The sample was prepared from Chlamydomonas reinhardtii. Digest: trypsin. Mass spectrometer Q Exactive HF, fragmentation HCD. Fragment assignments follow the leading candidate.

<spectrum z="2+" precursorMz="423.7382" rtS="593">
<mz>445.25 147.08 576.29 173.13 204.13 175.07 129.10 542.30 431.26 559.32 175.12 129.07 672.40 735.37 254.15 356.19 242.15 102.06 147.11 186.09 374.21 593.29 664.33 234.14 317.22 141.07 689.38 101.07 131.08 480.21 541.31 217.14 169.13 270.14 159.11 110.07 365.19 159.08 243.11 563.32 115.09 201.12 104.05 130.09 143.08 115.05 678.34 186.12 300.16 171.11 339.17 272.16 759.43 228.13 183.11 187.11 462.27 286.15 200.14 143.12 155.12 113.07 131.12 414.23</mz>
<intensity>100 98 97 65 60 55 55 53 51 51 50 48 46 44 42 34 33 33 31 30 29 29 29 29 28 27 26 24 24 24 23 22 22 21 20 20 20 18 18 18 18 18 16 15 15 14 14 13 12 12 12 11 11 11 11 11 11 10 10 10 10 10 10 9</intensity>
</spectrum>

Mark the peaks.
147.11 [y1 +K], 204.13 [y2 +G], 317.22 [y3 +L], 431.26 [y4 +N], 559.32 [y5 +Q], 672.40 [y6 +L], 759.43 [y7 +S], 175.07 [b2 +SS], 129.10 [y1-H2O], 130.09 [y1-NH3], 186.12 [y2-H2O], 187.11 [y2-NH3], 414.23 [y4-NH3], 542.30 [y5-NH3], 270.14 [b3-H2O], 147.08 [a2], 356.19 [int LQN], 101.07 [immonium Q]

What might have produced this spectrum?
SSLQNLGK
Reliability: 0.99
Apparently also in the isolation window: ASLMAAQR [z=2] - 159.08 [b2], 175.12 [y1], 272.16 [b3], 374.21 [y3], 445.25 [y4], 576.29 [y5], 689.38 [y6]